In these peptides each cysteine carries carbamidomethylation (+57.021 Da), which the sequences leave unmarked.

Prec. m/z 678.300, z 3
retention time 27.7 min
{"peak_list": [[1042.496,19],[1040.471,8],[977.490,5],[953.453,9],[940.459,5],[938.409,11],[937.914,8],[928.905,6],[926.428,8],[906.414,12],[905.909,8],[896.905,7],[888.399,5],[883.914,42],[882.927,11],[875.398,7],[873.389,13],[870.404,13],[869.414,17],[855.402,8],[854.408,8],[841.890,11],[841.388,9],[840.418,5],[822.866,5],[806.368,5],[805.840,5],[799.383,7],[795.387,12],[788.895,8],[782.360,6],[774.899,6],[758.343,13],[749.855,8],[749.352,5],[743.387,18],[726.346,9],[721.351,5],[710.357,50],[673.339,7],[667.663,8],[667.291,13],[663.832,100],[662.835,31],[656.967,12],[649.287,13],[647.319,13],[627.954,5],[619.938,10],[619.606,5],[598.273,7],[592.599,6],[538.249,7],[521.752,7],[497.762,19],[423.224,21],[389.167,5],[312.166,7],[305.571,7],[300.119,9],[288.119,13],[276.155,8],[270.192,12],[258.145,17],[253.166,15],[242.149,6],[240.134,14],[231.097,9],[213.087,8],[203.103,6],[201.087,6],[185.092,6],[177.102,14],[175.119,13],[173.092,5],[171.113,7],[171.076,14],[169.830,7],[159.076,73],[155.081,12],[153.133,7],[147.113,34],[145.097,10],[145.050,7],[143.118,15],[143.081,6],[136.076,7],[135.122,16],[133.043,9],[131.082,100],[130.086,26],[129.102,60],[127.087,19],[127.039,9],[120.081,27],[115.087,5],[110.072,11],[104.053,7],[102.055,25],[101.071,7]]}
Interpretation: SAETEKEM[+15.9949]ANMKEDFEK - secure
Elemental formula: C83H133N21O34S2
Species: Mus musculus
Precursor neutral mass: 2031.878 Da
Peak identities:
* 102.055 = immonium E
* 104.053 = immonium M
* 120.081 = immonium F
* 129.102 = y1-18
* 130.086 = y1-17
* 131.082 = a2
* 147.113 = y1
* 159.076 = b2
* 258.145 = y2-18
* 276.155 = y2
* 288.119 = b3
* 389.167 = b4
* 423.224 = y3
* 538.249 = y4
* 649.287 = y5-18
* 656.967 = prec-64^3
* 667.291 = y5
* 726.346 = y12-64^2
* 758.343 = y12^2
* 795.387 = y6
* 805.840 = b14^2
* 822.866 = y13^2
* 841.388 = y14-64^2
* 841.890 = y14-64^2 M+1
* 873.389 = y14^2
* 905.909 = y15-64^2
* 906.414 = y15-64^2 M+1
* 926.428 = y7
* 928.905 = y15-18^2
* 937.914 = y15^2
* 938.409 = y15^2 M+1
* 1040.471 = y8

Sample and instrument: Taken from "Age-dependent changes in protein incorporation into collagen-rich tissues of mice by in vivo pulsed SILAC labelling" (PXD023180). Species sampled: Mus musculus. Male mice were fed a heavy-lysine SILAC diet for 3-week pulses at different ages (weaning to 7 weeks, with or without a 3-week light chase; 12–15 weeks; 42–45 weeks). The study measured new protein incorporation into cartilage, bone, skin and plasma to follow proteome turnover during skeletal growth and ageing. Experimental condition: treatment: pulsed SILAC heavy lysine diet. The protease here was trypsin. Ion dissociation was performed by HCD.